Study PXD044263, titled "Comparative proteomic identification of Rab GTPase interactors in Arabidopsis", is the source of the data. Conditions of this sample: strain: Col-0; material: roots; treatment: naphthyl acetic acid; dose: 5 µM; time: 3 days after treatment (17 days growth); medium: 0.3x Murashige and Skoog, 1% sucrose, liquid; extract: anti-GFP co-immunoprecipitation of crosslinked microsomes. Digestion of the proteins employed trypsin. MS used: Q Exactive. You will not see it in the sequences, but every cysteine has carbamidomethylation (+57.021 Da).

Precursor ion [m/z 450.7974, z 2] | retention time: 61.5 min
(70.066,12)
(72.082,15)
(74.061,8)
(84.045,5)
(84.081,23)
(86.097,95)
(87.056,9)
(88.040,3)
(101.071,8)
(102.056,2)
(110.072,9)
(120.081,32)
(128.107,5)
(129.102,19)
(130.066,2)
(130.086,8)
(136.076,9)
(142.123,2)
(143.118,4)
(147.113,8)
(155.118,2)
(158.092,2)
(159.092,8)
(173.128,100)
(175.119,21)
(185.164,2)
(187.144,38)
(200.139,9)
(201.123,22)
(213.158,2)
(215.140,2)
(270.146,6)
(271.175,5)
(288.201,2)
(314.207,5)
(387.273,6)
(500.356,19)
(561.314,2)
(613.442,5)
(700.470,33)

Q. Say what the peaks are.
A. y1+ +R (175.119) | y2+ +L (288.201) | y3+ +V (387.273) | y4+ +L (500.356) | y5+ +I (613.442) | y6+ +S (700.470) | b2+ +SL (201.123) | y1-NH3+ (158.092) | y2-NH3+ (271.175) | b3-H2O+ (270.146) | a2+ (173.128) | int. LV-CO (185.164) | int. LV (213.158) | int. LSI (314.207) | Imm-V (72.082) | Imm-L/I (86.097)

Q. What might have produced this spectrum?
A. {"SLSILVLR": 0.99}